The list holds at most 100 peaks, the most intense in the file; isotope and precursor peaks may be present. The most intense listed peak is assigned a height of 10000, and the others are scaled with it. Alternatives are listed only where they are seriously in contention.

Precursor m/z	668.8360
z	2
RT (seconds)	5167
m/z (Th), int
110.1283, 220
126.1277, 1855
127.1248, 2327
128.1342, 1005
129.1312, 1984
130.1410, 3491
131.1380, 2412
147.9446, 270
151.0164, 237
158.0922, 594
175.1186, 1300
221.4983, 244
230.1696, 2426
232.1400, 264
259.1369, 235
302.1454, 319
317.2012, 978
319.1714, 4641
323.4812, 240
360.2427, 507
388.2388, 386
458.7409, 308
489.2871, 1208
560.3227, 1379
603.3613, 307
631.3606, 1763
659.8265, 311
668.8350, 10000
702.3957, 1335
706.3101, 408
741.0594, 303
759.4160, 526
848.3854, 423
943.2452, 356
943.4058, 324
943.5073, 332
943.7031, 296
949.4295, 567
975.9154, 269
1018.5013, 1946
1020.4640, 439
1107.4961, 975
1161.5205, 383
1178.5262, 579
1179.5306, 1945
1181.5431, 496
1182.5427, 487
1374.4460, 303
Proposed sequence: [TMT6plex]-SATAAAGSGDSGR
Probability correct: 0.99
Modified residues: a TMT 6/10/11-plex tag on the N-terminus
Chemical formula: C49[13C]4H90N17[15N]O22
Theoretical neutral mass: 1335.6582 Da
Cleavages seen: 10 of 12
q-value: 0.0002
Source protein: Actin-related protein 2/3 complex subunit 4 (CHLRE_06g260800v5, A0A2K3DMQ7)
Position in protein: 56-68
Organism: Chlamydomonas reinhardtii
Measured neutral mass: 1335.657 Da
Stretches of unproven order: S8-D10
Marked peaks: [(175.1186, "y1"), (232.1400, "y2"), (319.1714, "y3"), (706.3101, "y8"), (848.3854, "y10"), (949.4295, "y11"), (1020.4640, "y12"), (317.2012, "b1"), (388.2388, "b2"), (489.2871, "b3"), (560.3227, "b4"), (631.3606, "b5"), (702.3957, "b6"), (759.4160, "b7"), (1018.5013, "b10"), (158.0922, "y1-NH3"), (302.1454, "y3-NH3"), (360.2427, "a2"), (603.3613, "a5"), (659.8265, "p-H2O 2+"), (668.8350, "p 2+"), (230.1696, "tag ion"), (126.1277, "tag reporter"), (127.1248, "tag reporter"), (128.1342, "tag reporter"), (129.1312, "tag reporter"), (130.1410, "tag reporter"), (131.1380, "tag reporter")]

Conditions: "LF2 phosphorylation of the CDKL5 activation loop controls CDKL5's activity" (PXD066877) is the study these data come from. The analysed material came from Chlamydomonas reinhardtii. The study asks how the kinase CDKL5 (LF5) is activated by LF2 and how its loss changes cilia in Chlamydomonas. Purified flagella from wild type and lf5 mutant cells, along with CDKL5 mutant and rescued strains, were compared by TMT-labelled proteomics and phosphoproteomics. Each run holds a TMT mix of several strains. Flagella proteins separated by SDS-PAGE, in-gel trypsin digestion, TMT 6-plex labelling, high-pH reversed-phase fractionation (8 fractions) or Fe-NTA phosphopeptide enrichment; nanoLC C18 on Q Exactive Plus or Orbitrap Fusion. Sample details: method: TMT 6-plex, Q Exactive Plus. Peptides were generated by digestion with trypsin. Fragmentation was carried out by HCD.